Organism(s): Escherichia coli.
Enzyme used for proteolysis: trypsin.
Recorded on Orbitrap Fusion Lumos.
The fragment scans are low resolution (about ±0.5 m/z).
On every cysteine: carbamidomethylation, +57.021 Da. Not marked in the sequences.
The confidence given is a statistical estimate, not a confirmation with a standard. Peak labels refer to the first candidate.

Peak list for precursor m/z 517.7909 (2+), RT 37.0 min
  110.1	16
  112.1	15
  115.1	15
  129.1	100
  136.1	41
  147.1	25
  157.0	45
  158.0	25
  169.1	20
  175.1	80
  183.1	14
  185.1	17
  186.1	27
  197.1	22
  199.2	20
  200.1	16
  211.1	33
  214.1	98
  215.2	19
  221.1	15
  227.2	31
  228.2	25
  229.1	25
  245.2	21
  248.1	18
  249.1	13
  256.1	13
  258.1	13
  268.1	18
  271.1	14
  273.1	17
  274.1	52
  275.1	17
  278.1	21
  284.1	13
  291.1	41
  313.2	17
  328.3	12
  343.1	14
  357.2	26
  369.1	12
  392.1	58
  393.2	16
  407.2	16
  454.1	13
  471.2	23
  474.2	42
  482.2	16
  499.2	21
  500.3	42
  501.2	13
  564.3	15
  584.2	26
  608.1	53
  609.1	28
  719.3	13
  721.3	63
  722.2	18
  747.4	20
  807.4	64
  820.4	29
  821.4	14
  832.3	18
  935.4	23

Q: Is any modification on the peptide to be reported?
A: Nope.

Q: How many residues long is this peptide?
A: A total of 9 residues.

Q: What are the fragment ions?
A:
- 175.1: y1 +R
- 564.3: y4 +IYL
- 807.4: y7 +GGE
- 471.2: b5
- 584.2: b6 +I
- 747.4: b7 +Y
- 157.0: y1-H2O
- 271.1: y2-NH3
- 211.1: b2-NH3
- 268.1: b3-NH3
- 454.1: b5-NH3
- 136.1: imm. Y

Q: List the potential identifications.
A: ARGGEIYLR
Confidence in the match: almost certain, 99%